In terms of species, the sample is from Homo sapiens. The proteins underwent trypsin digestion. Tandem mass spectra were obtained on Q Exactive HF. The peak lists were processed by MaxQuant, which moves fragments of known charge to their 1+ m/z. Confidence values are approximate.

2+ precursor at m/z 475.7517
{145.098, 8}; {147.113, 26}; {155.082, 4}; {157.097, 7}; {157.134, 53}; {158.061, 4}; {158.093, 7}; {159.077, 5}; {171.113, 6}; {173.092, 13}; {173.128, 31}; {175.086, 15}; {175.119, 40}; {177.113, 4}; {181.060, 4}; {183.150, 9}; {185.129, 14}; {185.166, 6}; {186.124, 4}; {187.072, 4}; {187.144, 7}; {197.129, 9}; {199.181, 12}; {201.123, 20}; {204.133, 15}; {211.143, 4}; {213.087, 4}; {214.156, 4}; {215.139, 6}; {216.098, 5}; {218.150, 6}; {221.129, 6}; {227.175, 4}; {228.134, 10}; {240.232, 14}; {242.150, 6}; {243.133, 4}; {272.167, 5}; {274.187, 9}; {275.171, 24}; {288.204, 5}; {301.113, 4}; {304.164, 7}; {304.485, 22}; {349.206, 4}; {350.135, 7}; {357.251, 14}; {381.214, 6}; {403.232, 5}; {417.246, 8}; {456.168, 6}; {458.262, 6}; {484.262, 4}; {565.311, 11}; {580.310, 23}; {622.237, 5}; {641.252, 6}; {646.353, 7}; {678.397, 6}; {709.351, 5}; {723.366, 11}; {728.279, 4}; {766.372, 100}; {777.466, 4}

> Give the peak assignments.
| m/z | ion |
|---|---|
| 175.119 | y1 +R |
| 304.164 | y2 +E |
| 417.246 | y3 +L |
| 580.310 | y4 +Y |
| 709.351 | y5 +E |
| 766.372 | y6 +G |
| 185.129 | b2 +AL |
| 242.150 | b3 +G |
| 158.093 | y1-NH3 |
| 157.134 | a2 |
| 214.156 | a3 |
| 350.135 | internal-GEY |

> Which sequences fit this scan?
#1 ALGEYLER | 0.99

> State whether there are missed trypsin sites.
No site was missed.

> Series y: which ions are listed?
y1, y2, y3, y4, y5 and y6.

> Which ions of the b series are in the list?
b2 and b3.